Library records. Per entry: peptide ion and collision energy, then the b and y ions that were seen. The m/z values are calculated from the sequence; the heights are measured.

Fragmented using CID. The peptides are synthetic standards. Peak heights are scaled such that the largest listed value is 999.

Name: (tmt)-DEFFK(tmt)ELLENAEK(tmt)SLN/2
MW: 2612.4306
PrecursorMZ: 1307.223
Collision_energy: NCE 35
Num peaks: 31
474.240 55 b2
621.308 74 b3
690.435 185 y4
740.926 19 b8 2+
768.377 74 b4
805.448 19 b9 2+
819.477 37 y5
862.469 55 b10 2+
890.514 74 y6
897.988 55 b11 2+
923.538 37 y12 2+
962.509 55 b12 2+
1004.557 204 y7
1070.606 148 y14 2+
1125.635 481 b5
1133.600 222 y8
1135.128 444 y15 2+
1141.138 962 b13 2+
1184.654 703 b14 2+
1241.196 999 b15 2+
1246.684 111 y9
1254.677 481 b6
1359.768 111 y10
1367.761 314 b7
1480.845 278 b8
1488.811 74 y11
1609.888 426 b9
1723.931 166 b10
1794.968 92 b11
1846.069 37 y12
1924.010 240 b12

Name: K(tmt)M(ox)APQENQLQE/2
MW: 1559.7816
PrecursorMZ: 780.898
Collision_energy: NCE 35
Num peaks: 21
276.119 40 y2
389.203 40 y3
465.749 10 b6 2+
505.301 120 b2
517.262 10 y4
522.771 20 b7 2+
576.338 230 b3
586.800 110 b8 2+
631.305 50 y5
643.342 340 b9 2+
673.390 50 b4
707.372 999 b10 2+
760.347 110 y6
801.449 80 b5
888.406 20 y7
930.492 120 b6
985.458 220 y8
1044.535 70 b7
1056.496 110 y9
1172.593 140 b8
1285.677 220 b9

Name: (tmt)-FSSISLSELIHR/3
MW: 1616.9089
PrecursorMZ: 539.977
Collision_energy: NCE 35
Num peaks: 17
175.119 285 y1
269.677 143 y4 2+
312.178 428 y2
377.239 856 b1
425.262 856 y3
434.256 285 y7 2+
477.772 428 y8 2+
551.303 285 b3
577.830 143 y10 2+
664.387 571 b4
667.389 714 y5
722.406 285 b11 2+
751.419 714 b5
754.421 999 y6
864.503 285 b6
867.505 143 y7
1080.578 143 b8

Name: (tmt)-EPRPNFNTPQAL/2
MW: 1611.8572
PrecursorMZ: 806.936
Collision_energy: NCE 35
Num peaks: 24
331.198 170 y3
359.213 509 b1
428.250 230 y4
456.266 10 b2
485.769 20 b6 2+
529.298 60 y5
542.790 110 b7 2+
579.307 90 y10 2+
593.314 110 b8 2+
612.367 120 b3
627.833 40 y11 2+
641.841 60 b9 2+
705.870 999 b10 2+
709.419 10 b4
741.389 629 b11 2+
790.409 50 y7
823.462 40 b5
970.531 50 b6
1001.505 50 y9
1084.574 130 b7
1157.606 140 y10
1185.621 420 b8
1254.659 719 y11
1410.733 20 b10

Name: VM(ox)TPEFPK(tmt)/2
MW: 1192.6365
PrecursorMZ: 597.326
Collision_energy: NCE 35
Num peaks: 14
247.111 193 b2
348.159 403 b3
376.276 105 y1
423.750 175 y5 2+
473.328 806 y2
474.274 526 y6 2+
547.791 70 y7 2+
574.254 123 b5
620.397 175 y3
721.323 193 b6
749.440 53 y4
818.375 35 b7
846.492 999 y5
947.540 368 y6